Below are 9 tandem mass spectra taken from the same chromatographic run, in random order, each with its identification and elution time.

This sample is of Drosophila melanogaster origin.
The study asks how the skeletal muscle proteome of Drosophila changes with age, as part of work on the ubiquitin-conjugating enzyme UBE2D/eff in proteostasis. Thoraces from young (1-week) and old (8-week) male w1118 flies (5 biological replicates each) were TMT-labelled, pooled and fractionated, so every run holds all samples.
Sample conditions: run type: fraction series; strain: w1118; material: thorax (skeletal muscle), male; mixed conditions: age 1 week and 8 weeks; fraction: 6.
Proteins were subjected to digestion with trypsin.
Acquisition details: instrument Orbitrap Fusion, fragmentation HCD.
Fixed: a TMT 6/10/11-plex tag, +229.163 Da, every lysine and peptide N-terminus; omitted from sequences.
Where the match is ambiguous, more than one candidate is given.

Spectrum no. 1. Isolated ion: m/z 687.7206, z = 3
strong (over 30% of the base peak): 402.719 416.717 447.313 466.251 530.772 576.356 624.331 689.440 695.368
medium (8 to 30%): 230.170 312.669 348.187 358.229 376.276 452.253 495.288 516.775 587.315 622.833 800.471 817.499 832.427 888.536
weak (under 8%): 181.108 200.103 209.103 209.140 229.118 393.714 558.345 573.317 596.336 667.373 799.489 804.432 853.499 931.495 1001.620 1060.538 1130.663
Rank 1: QHEAHVEIAQLEAK
P(correct): 0.99
What each peak is: 416.717 -> b5^2 | 530.772 -> b7^2 | 695.368 -> b4 | 576.356 -> y3 | 447.313 -> y2 | 624.331 -> b3 | 689.440 -> y4 | 466.251 -> b6^2 | 376.276 -> y1 | 888.536 -> y6 | 230.170 -> tag ion | 817.499 -> y5 | 587.315 -> b8^2 | 832.427 -> b5 | 495.288 -> b2 | 622.833 -> b9^2 | 358.229 -> b1 | 348.187 -> b4^2 | 800.471 -> y5-17 | 312.669 -> b3^2 | 1001.620 -> y7 | 558.345 -> y3-18 | 1130.663 -> y8 | 804.432 -> a5 | 181.108 -> int. AH-28 | 667.373 -> a4 | 596.336 -> a3 | 1060.538 -> b7 | 229.118 -> int. VE | 799.489 -> y5-18 | 200.103 -> int. AQ | 931.495 -> b6 | 209.103 -> int. AH
Elution time: 40.7 minutes

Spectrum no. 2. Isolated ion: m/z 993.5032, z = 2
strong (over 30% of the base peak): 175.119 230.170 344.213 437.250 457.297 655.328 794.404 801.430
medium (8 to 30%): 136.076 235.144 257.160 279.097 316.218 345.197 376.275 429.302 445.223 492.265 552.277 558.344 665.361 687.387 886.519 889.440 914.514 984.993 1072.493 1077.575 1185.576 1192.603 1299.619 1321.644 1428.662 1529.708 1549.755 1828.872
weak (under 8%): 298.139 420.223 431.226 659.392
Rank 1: NITENIYDEIDYVR
P(correct): 0.99
What each peak is: 437.250 -> y3 | 344.213 -> b1 | 230.170 -> tag ion | 794.404 -> y6 | 801.430 -> b5 | 175.119 -> y1 | 457.297 -> b2 | 914.514 -> b6 | 687.387 -> b4 | 429.302 -> a2 | 558.344 -> b3 | 136.076 -> Imm-Y | 1192.603 -> b8 | 1529.708 -> y12 | 665.361 -> y5 | 316.218 -> a1 | 1072.493 -> y8 | 1299.619 -> y10 | 1321.644 -> b9 | 886.519 -> a6 | 257.160 -> y2-17 | 279.097 -> int. YD | 1428.662 -> y11 | 552.277 -> y4 | 1077.575 -> b7 | 984.993 -> prec-17^2 | 1185.576 -> y9 | 1549.755 -> b11 | 659.392 -> a4 | 420.223 -> y3-17
Elution time: 91.2 minutes

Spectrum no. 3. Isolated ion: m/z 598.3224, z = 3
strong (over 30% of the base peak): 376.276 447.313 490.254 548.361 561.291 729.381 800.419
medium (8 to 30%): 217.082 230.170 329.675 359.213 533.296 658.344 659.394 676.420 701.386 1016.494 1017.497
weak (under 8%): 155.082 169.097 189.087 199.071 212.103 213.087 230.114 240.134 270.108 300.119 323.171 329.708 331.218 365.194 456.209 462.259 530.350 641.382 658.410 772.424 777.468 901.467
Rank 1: EMAPAATDTQTAK
P(correct): 0.99
What each peak is: 561.291 -> b3 | 548.361 -> y3 | 447.313 -> y2 | 729.381 -> b5 | 376.276 -> y1 | 800.419 -> b6 | 490.254 -> b2 | 230.170 -> tag ion | 359.213 -> b1 | 676.420 -> y4 | 217.082 -> int. TD | 533.296 -> a3 | 701.386 -> a5 | 659.394 -> y4-17 | 1017.497 -> b8 isotope | 1016.494 -> b8 | 658.344 -> b4 | 230.114 -> int. TQ | 772.424 -> a6 | 777.468 -> y5 | 189.087 -> int. TD-28 | 658.410 -> y4-18 | 901.467 -> b7 | 199.071 -> int. TD-18 | 462.259 -> a2 | 169.097 -> int. AP | 329.708 -> y4-18^2 | 212.103 -> int. TQ-18 | 240.134 -> int. APA | 530.350 -> y3-18 | 331.218 -> a1 | 456.209 -> int. PAATD
Elution time: 35.5 minutes

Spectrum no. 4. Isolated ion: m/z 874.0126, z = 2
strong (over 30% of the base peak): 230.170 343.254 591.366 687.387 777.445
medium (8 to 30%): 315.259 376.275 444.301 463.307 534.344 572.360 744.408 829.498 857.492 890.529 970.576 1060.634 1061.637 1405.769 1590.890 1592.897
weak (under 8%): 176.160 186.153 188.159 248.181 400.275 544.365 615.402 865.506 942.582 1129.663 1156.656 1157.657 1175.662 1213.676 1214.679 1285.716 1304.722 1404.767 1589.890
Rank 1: ITQDGLLWGASK
P(correct): 0.99
What each peak is: 230.170 -> tag ion | 591.366 -> y4 | 687.387 -> b4 | 343.254 -> b1 | 777.445 -> y5 | 857.492 -> b6 | 315.259 -> a1 | 970.576 -> b7 | 376.275 -> y1 | 463.307 -> y2 | 744.408 -> b5 | 1061.637 -> y8 isotope | 1060.634 -> y8 | 829.498 -> a6 | 890.529 -> y6 | 444.301 -> b2 | 534.344 -> y3 | 572.360 -> b3 | 1157.657 -> y9-18 | 1404.767 -> y11 | 1175.662 -> y9 | 1156.656 -> b8 | 1214.679 -> b9 isotope | 1285.716 -> y10-18 | 1213.676 -> b9 | 544.365 -> a3 | 942.582 -> a7
Elution time: 91.7 minutes

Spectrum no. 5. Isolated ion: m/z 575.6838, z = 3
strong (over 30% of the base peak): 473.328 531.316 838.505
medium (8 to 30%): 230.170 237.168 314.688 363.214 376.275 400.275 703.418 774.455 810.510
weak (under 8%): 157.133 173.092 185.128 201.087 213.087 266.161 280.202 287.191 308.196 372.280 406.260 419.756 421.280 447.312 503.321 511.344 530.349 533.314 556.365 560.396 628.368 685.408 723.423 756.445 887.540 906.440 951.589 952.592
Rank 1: GIMPPILAETPK
P(correct): 0.99
What each peak is: 531.316 -> b3 | 473.328 -> y2 | 838.505 -> b6 | 376.275 -> y1 | 400.275 -> b2 | 230.170 -> tag ion | 237.168 -> y2^2 | 810.510 -> a6 | 703.418 -> y4 | 774.455 -> y5 | 628.368 -> b4 | 685.408 -> y4-18 | 201.087 -> int. AE | 372.280 -> a2 | 185.128 -> int. LA | 503.321 -> a3 | 756.445 -> y5-18 | 952.592 -> b7 isotope | 951.589 -> b7 | 887.540 -> y6 | 308.196 -> int. PPI | 287.191 -> b1 | 157.133 -> int. LA-28 | 421.280 -> int. PPIL | 556.365 -> y3-18 | 173.092 -> int. AE-28
Elution time: 108.6 minutes

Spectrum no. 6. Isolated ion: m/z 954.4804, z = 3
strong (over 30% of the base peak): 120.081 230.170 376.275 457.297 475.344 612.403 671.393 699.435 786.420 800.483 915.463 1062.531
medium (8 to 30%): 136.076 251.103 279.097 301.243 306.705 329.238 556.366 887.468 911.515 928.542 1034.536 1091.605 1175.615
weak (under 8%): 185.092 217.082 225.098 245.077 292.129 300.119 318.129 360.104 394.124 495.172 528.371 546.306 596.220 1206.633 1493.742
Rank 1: VQVDDEFITTDYDYQTSHVK
P(correct): 0.99
What each peak is: 915.463 -> b6 | 376.275 -> y1 | 1062.531 -> b7 | 475.344 -> y2 | 786.420 -> b5 | 230.170 -> tag ion | 120.081 -> Imm-F | 612.403 -> y3 | 800.483 -> y5 | 699.435 -> y4 | 671.393 -> b4 | 457.297 -> b2 | 136.076 -> Imm-Y | 1175.615 -> b8 | 329.238 -> b1 | 556.366 -> b3 | 1034.536 -> a7 | 306.705 -> y3^2 | 887.468 -> a6 | 301.243 -> a1 | 251.103 -> int. DY-28 | 1091.605 -> y7 | 928.542 -> y6 | 279.097 -> int. DY | 911.515 -> y6-17 | 394.124 -> int. DYD | 318.129 -> int. TTD | 300.119 -> int. TTD-18 | 225.098 -> int. SH | 245.077 -> int. DE | 1206.633 -> y8 | 495.172 -> int. TDYD | 217.082 -> int. TD | 292.129 -> int. YQ | 360.104 -> int. DDE | 528.371 -> a3 | 546.306 -> y7^2
Elution time: 76.8 minutes

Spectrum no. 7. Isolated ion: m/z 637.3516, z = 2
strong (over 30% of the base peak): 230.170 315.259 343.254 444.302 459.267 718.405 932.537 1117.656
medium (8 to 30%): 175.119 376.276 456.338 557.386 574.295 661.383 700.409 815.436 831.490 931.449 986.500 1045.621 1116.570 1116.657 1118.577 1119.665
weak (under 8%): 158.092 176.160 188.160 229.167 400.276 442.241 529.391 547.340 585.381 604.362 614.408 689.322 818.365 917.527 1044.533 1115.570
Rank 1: LIEDDNGIR
P(correct): 0.99
What each peak is: 230.170 -> tag ion | 343.254 -> b1 | 459.267 -> y4 | 315.259 -> a1 | 815.436 -> b5 | 574.295 -> y5 | 175.119 -> y1 | 557.386 -> a3 | 986.500 -> b7 | 700.409 -> b4 | 456.338 -> b2 | 931.449 -> y8 | 585.381 -> b3 | 442.241 -> y4-17 | 689.322 -> y6 | 818.365 -> y7 | 158.092 -> y1-17
Further peaks fit a co-eluting peptide: ITIGGGGNK, charge 2, m/z 637.89; its peaks: 376.276 -> y1 | 444.302 -> b2 | 547.340 -> y3 | 604.362 -> y4 | 614.408 -> b4 | 661.383 -> y5 | 718.405 -> y6 | 831.490 -> y7 | 932.537 -> y8
Elution time: 44.1 minutes

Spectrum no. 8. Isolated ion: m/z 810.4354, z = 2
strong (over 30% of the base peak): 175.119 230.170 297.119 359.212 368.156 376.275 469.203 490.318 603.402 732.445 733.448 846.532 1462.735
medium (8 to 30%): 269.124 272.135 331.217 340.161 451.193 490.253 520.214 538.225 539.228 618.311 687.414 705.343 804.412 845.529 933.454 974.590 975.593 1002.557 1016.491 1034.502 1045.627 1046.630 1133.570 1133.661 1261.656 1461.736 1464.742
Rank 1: EMQSVETVVVNR
P(correct): 0.99
What each peak is: 230.170 -> tag ion | 359.212 -> b1 | 175.119 -> y1 | 1034.502 -> b7 | 933.454 -> b6 | 705.343 -> b4 | 1261.656 -> y11 | 331.217 -> a1 | 804.412 -> b5 | 618.311 -> b3 | 1002.557 -> y9 | 687.414 -> y6 | 490.253 -> b2 | 1016.491 -> b7-18 | 272.135 -> y2-17 | 1133.570 -> b8
Elution time: 52.2 minutes

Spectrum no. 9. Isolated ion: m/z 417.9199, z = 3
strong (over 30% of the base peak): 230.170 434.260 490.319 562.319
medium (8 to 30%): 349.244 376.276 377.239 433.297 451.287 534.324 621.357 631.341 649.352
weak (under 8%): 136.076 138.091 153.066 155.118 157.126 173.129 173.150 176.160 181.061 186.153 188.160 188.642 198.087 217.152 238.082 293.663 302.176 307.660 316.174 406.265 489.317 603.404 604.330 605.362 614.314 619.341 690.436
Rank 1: FGQSIGGK
P(correct): 0.99
What each peak is: 490.319 -> y3 | 562.319 -> b3 | 434.260 -> b2 | 230.170 -> tag ion | 649.352 -> b4 | 534.324 -> a3 | 621.357 -> a4 | 631.341 -> b4-18 | 377.239 -> b1 | 376.276 -> y1 | 433.297 -> y2 | 349.244 -> a1 | 406.265 -> a2 | 217.152 -> y2^2 | 603.404 -> y4 | 188.642 -> y1^2 | 690.436 -> y5
Elution time: 45.5 minutes